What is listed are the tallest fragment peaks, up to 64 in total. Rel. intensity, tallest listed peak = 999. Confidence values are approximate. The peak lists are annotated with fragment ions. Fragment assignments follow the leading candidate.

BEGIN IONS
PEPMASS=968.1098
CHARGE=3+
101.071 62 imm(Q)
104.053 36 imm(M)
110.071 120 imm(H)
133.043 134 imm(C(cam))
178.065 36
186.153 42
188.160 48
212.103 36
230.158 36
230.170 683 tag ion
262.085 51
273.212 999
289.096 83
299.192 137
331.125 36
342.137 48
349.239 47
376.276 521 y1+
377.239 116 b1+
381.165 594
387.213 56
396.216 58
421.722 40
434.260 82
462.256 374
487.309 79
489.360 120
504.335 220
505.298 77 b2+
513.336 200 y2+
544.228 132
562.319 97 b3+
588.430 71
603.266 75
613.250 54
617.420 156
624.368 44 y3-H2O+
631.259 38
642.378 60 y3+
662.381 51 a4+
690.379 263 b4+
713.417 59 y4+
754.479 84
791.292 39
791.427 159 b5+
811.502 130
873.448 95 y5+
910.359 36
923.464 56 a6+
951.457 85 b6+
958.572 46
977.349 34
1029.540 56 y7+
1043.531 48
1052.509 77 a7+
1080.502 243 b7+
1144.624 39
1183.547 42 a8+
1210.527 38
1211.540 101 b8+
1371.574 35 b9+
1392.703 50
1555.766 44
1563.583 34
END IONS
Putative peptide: (tmt)-FQGQTC(cam)EMC(cam)QTC(cam)LGVC(cam)AEHK(tmt)
Estimated probability: 99%
Mods: a TMT 6/10/11-plex tag on the N-terminus, carbamidomethylation on C6, carbamidomethylation on C9, carbamidomethylation on C12, carbamidomethylation on C16 and a TMT 6/10/11-plex tag on K20 | Formula: C113[13C]8H194N32[15N]2O38S5 | Mass error: -1.0 ppm | Backbone bonds with an ion: 15 of 19 | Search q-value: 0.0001 | Protein match: Integrin beta-1 (ITGB1, P05556) | Position in protein: 625-644 | Species: Homo sapiens | Precursor neutral mass: 2901.308 Da | Order not shown by the fragments: Q10-L13, G14-V15

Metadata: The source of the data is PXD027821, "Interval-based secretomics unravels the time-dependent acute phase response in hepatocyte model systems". The sample is from Homo sapiens. Sample details: material: secretome (cell culture supernatant). Protein cleavage by trypsin. Instrument: Q Exactive.